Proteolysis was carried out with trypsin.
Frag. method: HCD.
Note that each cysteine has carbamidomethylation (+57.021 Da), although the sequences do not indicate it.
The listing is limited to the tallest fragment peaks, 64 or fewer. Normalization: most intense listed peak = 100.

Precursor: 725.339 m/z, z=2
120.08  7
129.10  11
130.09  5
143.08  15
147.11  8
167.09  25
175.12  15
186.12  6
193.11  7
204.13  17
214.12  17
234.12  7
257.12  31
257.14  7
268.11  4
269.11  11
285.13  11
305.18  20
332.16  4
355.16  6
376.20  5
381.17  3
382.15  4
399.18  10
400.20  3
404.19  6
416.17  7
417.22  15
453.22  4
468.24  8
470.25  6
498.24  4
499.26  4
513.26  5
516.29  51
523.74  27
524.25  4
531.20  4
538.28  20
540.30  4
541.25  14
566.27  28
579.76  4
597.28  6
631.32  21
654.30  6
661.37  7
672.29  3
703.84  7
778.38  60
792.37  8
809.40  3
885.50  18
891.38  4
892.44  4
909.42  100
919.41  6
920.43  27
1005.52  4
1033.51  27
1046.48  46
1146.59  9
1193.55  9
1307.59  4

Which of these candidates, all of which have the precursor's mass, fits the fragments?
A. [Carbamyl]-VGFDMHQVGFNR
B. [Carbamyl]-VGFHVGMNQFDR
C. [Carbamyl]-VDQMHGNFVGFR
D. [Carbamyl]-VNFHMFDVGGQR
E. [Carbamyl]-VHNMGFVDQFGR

D: [Carbamyl]-VNFHMFDVGGQR.

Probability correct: 99%
Fragment annotation:
- y1 +R, 175.12
- y4 +GGQ, 417.22
- y5 +V, 516.29
- y6 +D, 631.32
- y7 +F, 778.38
- y8 +M, 909.42
- y9 +H, 1046.48
- y9(2+), 523.74
- y10 +F, 1193.55
- y10(2+), 597.28
- y11 +N, 1307.59
- y11(2+), 654.30
- b1 +[Carbamyl]-V, 143.08
- b2 +N, 257.12
- b3 +F, 404.19
- b4 +H, 541.25
- b5 +M, 672.29
- y4-NH3, 400.20
- y5-NH3, 499.26
- a3, 376.20
- a4, 513.26
- internal VGG, 214.12
- internal FH-CO, 257.14
- internal HM, 269.11
- internal FH, 285.13
- internal NFH, 399.18
- internal FHM, 416.17
- internal HMFD, 531.20
- F immonium, 120.08